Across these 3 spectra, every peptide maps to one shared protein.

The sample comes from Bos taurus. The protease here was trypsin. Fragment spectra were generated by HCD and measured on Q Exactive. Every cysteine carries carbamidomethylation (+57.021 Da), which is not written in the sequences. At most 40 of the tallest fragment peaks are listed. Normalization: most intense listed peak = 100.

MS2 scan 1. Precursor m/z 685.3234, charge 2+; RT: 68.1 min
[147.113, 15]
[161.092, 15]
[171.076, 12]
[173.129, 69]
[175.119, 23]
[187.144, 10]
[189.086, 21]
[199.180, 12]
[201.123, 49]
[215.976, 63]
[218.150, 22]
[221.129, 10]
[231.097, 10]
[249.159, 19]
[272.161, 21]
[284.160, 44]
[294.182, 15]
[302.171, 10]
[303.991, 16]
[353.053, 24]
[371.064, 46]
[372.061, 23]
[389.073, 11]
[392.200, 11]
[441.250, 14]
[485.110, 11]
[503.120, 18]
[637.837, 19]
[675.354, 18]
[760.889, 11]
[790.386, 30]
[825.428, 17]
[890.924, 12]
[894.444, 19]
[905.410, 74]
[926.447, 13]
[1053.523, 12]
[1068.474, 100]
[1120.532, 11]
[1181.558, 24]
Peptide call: TSLYDDNSWIR - very high, 99%
Interpreted peaks: 1068.47 (y8); 905.41 (y7); 284.16 (b3-H2O); 790.39 (y6); 1181.56 (y9); 175.12 (y1); 189.09 (b2); 675.35 (y5); 161.09 (a2); 171.08 (b2-H2O); 302.17 (b3)

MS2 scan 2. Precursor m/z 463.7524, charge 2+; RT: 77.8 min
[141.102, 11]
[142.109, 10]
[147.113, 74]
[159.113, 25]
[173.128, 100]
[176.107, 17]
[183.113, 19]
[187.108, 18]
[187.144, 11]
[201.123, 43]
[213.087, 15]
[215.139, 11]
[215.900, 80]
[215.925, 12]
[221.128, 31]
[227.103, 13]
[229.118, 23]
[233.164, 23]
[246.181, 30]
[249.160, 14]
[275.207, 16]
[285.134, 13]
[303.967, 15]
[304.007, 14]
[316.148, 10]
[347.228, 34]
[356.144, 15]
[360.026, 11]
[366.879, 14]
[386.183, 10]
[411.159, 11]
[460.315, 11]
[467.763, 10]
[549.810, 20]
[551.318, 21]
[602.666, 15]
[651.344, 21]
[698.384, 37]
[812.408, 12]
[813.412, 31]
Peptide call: LDFGFTVK - very high, 99%
Interpreted peaks: 147.11 (y1); 201.12 (a2); 698.38 (y6); 347.23 (y3); 813.41 (y7); 246.18 (y2); 229.12 (b2); 551.32 (y5)

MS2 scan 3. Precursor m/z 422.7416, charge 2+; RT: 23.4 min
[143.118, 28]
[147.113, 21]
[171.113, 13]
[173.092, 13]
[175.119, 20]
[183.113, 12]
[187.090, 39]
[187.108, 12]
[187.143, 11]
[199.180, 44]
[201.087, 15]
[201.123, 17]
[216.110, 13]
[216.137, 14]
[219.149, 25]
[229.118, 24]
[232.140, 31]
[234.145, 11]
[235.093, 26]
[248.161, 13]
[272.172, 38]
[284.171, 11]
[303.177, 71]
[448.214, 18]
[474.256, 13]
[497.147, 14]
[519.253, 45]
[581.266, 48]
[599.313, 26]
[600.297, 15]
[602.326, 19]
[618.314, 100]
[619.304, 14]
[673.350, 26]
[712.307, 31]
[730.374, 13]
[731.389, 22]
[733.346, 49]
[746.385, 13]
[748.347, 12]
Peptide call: IIGSPETK - very high, 99%
Interpreted peaks: 618.31 (y6); 199.18 (a2); 229.12 (y4-NH3²⁺); 731.39 (y7); 147.11 (y1); 600.30 (y6-H2O); 474.26 (y4); 248.16 (y2)

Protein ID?
LIM domain 7 (LMO7, A0A3Q1M7E1).